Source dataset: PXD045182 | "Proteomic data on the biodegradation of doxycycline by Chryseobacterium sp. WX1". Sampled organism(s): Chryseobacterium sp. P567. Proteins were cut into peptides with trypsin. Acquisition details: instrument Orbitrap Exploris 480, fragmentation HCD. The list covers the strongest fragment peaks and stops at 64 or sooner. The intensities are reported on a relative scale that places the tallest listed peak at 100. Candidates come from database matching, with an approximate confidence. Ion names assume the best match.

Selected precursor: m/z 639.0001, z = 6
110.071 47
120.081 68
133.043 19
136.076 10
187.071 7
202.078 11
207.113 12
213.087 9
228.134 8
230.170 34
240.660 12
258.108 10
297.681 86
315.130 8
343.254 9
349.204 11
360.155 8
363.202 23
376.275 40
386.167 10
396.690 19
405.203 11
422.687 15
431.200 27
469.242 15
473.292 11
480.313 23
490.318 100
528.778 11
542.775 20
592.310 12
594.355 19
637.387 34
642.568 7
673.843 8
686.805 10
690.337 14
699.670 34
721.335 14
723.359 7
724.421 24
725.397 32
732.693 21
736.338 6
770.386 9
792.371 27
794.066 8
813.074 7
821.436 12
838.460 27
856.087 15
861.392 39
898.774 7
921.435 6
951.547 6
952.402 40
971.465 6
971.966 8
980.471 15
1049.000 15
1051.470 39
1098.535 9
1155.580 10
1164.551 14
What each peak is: 376.275 is y1, 490.318 is y2, 637.387 is y3, 724.421 is y4, 838.460 is y5, 951.547 is y6, 343.254 is b1, 480.313 is b2, 240.660 is b2^2+, 594.355 is b3, 297.681 is b3^2+, 725.397 is b4, 363.202 is b4^2+, 469.242 is b6^2+, 542.775 is b7^2+, 592.310 is b8^2+, 673.843 is b9^2+, 980.471 is b14^2+, 1049.000 is b15^2+, 699.670 is b15^3+, 1098.535 is b16^2+, 732.693 is b16^3+, 770.386 is b17^3+, 794.066 is b18^3+, 813.074 is b19^3+, 856.087 is b20^3+, 898.774 is b21^3+, 473.292 is y2-NH3, 821.436 is y5-NH3, 971.465 is b14-H2O^2+, 971.966 is b14-NH3^2+, 187.071 is internal-GE, 213.087 is internal-PD, 228.134 is internal-IN, 258.108 is internal-EQ, 315.130 is internal-GEQ, 360.155 is internal-PDF, 386.167 is internal-AGEQ, 110.071 is imm(H), 120.081 is imm(F), 136.076 is imm(Y), 230.170 is cleaved tag
Possible peptides:
- (+229.16)-IHNMPDFVYFNHSQHVIAGEQAIINSFNK(+229.16) (very high, 99%)
PTMs: a TMT 6/10/11-plex tag on the N-terminus and a TMT 6/10/11-plex tag on K29; Molecular formula: C169[13C]8H264N44[15N]2O47S; Calculated mass: 3827.9612 Da; Cleavages seen: 22 of 28; Measured neutral mass: 3827.957 Da